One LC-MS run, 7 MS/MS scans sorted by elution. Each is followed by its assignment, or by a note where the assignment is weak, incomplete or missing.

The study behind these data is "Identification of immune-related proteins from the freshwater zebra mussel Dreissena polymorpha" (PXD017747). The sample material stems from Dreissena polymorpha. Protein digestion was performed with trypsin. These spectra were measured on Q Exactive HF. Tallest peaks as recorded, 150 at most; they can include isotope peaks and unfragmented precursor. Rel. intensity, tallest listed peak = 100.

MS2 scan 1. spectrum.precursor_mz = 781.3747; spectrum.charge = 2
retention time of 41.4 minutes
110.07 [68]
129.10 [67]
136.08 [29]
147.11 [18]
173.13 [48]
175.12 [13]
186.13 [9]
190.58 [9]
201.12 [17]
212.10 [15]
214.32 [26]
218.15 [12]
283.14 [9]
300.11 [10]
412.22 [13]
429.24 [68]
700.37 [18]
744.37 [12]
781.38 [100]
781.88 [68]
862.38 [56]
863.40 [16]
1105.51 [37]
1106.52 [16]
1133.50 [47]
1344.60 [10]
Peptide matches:
1) C[+39.9949]RITYANPSSPNAK, 40%
Interpreted peaks:
147.11 → y1
218.15 → y2
429.24 → y4
700.37 → y7
300.11 → b2
862.38 → b7
1133.50 → b10
1344.60 → b12
129.10 → y1-H2O
201.12 → y2-NH3
412.22 → y4-NH3
1105.51 → a10
781.38 → prec 2+
212.10 → internal NP
283.14 → internal ANP
136.08 → immonium Y
781.88 → prec 2+ M+1
1106.52 → a10 M+1

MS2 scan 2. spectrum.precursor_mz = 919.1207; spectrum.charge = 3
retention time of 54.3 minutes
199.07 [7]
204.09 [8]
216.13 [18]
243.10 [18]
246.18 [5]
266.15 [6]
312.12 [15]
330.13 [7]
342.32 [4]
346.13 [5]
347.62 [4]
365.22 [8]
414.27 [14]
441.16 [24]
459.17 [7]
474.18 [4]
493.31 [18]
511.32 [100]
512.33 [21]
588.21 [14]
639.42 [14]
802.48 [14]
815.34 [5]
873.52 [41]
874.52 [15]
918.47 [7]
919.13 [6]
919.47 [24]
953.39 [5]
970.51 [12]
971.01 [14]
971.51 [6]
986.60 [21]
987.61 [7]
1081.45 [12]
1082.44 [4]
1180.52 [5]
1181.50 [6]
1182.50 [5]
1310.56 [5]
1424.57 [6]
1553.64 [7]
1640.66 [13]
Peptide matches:
1) [+43.0058]-AESEEQVHEVEDESKIAYKPPAVK, 30%
Interpreted peaks:
246.18 → y2
414.27 → y4
511.32 → y5
639.42 → y6
802.48 → y7
873.52 → y8
986.60 → y9
970.51 → y17 2+
953.39 → b8
1181.50 → b10
1310.56 → b11
216.13 → internal SK
266.15 → internal PPA
346.13 → internal ESE
365.22 → internal PPAV
474.18 → internal SEEQ
512.33 → y5 M+1
874.52 → y8 M+1
971.01 → y17 2+ M+1
971.51 → y17 2+ M+2
987.61 → y9 M+1
1182.50 → b10 M+1

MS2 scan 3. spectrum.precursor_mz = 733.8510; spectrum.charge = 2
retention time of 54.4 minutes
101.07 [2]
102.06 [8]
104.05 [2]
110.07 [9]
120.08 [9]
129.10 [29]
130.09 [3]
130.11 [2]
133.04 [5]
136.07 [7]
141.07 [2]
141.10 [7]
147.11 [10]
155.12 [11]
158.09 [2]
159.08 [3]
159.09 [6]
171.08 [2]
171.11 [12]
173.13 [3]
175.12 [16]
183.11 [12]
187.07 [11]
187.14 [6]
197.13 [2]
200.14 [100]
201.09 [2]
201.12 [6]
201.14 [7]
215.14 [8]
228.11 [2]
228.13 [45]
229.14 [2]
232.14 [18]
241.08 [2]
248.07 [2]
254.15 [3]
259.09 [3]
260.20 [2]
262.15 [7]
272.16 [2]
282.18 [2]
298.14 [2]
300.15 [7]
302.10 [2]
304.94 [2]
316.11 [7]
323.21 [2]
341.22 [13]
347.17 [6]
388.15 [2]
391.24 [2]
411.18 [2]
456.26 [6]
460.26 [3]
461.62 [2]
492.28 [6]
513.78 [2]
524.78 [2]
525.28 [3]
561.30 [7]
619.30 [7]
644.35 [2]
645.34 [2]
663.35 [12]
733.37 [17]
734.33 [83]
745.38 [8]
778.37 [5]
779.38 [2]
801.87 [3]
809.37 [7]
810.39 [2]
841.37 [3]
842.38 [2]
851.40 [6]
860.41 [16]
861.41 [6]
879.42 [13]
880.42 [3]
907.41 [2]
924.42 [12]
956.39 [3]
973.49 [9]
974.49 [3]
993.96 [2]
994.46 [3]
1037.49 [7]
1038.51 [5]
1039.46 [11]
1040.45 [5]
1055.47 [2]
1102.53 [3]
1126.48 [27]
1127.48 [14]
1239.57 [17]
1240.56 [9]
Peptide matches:
1) LGEELDTM[+15.9949]TLDGR picked at isotope +1, 99%
Elemental formula: C59H100N16O25S
Interpreted peaks:
175.12 → y1
232.14 → y2
347.17 → y3
460.26 → y4
561.30 → y5
809.37 → y7
924.42 → y8
1037.49 → y9
171.11 → b2
300.15 → b3
158.09 → y1-NH3
745.38 → y7-CH4SO
860.41 → y8-CH4SO
973.49 → y9-CH4SO
411.18 → b4-H2O
272.16 → a3
102.06 → immonium E
104.05 → immonium M
861.41 → y8-CH4SO M+1
974.49 → y9-CH4SO M+1

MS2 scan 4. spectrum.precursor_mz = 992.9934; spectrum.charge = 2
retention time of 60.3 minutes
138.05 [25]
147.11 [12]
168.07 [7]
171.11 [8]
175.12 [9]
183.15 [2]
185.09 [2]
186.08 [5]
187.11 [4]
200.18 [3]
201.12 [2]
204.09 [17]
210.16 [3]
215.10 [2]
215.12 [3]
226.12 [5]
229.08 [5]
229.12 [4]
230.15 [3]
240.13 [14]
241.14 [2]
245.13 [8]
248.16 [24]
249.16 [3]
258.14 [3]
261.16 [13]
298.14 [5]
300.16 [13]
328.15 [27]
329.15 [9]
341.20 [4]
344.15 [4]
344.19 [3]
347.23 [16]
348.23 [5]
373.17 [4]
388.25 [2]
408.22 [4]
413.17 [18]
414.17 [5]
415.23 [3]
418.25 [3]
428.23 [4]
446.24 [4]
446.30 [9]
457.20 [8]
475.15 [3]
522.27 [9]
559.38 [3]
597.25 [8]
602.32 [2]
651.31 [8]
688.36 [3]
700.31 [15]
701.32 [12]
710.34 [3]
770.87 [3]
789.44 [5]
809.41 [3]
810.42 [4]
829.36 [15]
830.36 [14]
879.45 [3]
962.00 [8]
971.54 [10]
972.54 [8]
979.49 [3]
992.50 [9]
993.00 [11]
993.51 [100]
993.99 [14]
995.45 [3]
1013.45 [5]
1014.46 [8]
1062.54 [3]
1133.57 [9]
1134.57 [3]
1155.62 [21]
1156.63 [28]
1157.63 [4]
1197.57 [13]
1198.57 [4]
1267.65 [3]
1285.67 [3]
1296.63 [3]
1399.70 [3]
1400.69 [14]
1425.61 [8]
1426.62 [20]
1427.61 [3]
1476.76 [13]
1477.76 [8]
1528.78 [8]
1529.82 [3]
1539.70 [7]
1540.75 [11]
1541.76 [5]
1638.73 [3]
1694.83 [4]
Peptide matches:
1) ADVEK[+43.0058]DEPSPAEDIVVTK, 40%
Interpreted peaks:
147.11 → y1
248.16 → y2
347.23 → y3
446.30 → y4
559.38 → y5
971.54 → y9
1155.62 → y11
1399.70 → y13
1426.62 → b13
1539.70 → b14
1638.73 → b15
230.15 → y2-H2O
1267.65 → y12-NH3
258.14 → a3
298.14 → internal PAE
413.17 → internal PAED
597.25 → internal PSPAED
249.16 → y2 M+1
348.23 → y3 M+1
414.17 → internal PAED M+1
972.54 → y9 M+1
1156.63 → y11 M+1
1157.63 → y11 M+2
1427.61 → b13 M+1

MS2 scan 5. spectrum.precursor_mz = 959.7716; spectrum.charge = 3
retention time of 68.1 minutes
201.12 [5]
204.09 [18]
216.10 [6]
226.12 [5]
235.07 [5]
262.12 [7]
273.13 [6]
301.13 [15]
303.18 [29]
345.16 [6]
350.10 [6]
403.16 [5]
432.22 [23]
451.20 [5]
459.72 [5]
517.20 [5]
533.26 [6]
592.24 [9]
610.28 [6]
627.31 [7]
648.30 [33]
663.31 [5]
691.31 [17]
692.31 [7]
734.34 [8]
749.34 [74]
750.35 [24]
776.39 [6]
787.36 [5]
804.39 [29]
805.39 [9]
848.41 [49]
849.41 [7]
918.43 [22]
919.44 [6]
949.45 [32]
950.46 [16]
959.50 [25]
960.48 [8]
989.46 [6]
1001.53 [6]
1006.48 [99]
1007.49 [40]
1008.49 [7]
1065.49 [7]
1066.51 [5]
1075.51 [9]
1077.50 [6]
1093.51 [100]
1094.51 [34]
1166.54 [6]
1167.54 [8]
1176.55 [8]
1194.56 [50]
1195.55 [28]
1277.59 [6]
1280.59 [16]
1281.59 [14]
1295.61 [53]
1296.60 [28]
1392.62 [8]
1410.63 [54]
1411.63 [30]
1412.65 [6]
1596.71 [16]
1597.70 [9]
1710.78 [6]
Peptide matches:
1) M[+15.9949]SDKKALNFTNWDN[+0.9840]TSGTVTSEEGAR picked at isotope +1, 45%
2) M[+15.9949]SDKKALNFTN[+0.9840]WDNTSGTVTSEEGAR picked at isotope +1, 20%
3) M[+15.9949]SDKKALN[+0.9840]FTNWDNTSGTVTSEEGAR picked at isotope +1, 20%
Interpreted peaks for the first candidate:
303.18 → y3
432.22 → y4
648.30 → y6
749.34 → y7
848.41 → y8
949.45 → y9
1006.48 → y10
1093.51 → y11
1194.56 → y12
235.07 → b2
350.10 → b3
1176.55 → y12-H2O
201.12 → internal TV
216.10 → internal TN
262.12 → internal NF
301.13 → internal NW
517.20 → internal TNWD
750.35 → y7 M+1
849.41 → y8 M+1
950.46 → y9 M+1
1007.49 → y10 M+1
1008.49 → y10 M+2
1094.51 → y11 M+1
1195.55 → y12 M+1

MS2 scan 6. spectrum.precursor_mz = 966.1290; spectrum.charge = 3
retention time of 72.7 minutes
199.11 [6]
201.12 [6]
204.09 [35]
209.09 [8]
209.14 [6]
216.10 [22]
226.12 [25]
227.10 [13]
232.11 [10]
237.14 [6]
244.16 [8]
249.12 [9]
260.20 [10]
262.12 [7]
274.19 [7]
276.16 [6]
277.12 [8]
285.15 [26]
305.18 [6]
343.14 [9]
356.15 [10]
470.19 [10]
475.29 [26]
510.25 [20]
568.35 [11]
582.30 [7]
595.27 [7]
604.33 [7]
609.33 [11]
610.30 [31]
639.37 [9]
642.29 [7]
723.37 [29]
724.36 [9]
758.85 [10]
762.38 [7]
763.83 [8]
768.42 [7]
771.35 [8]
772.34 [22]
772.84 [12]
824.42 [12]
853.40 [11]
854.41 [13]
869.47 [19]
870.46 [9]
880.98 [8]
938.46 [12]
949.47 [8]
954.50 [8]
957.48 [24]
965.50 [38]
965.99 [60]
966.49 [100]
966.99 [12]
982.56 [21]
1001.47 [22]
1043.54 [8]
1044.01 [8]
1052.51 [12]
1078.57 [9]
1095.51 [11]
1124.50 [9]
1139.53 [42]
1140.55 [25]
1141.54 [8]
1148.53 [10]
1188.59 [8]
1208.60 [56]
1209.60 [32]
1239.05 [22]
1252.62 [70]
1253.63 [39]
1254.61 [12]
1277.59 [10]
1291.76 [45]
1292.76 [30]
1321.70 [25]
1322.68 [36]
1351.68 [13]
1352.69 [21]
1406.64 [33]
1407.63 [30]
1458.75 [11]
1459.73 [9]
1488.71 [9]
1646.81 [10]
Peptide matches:
1) MSVSSC[+57.0215]DAKNAVTSHILEIEDVSFEK, 90%
Elemental formula: C122H198N32O45S2
Interpreted peaks:
276.16 → y2
510.25 → y4
609.33 → y5
724.36 → y6
853.40 → y7
1095.51 → y9
1208.60 → y10
1321.70 → y11
1458.75 → y12
1646.81 → y14
957.48 → y17-NH3 2+
1209.60 → y10 M+1

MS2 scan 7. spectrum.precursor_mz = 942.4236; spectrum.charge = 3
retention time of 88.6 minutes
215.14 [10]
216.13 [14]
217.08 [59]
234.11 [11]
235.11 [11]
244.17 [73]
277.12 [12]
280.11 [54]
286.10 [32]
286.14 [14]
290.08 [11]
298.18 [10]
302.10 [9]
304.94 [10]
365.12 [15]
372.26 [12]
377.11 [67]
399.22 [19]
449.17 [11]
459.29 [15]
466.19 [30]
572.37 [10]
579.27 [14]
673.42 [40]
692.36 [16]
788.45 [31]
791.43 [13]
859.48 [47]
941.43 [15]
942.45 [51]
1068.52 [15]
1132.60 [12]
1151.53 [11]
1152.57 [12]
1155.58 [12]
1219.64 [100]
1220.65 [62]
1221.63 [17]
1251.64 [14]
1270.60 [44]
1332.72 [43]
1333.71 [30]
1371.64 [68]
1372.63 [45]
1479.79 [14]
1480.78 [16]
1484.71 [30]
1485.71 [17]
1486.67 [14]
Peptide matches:
1) SEC[+57.0215]FGEDFEENFISC[+57.0215]LADTLSKPK picked at isotope +2, 98%
Elemental formula: C122H183N29O44S2
Interpreted peaks:
244.17 → y2
372.26 → y3
459.29 → y4
572.37 → y5
673.42 → y6
788.45 → y7
859.48 → y8
1132.60 → y10
1219.64 → y11
1332.72 → y12
1479.79 → y13
217.08 → b2
377.11 → b3
215.14 → internal TL
216.13 → internal SK
277.12 → internal FE
290.08 → internal EC[+57.0215]
302.10 → internal GED
449.17 → internal FGED
1220.65 → y11 M+1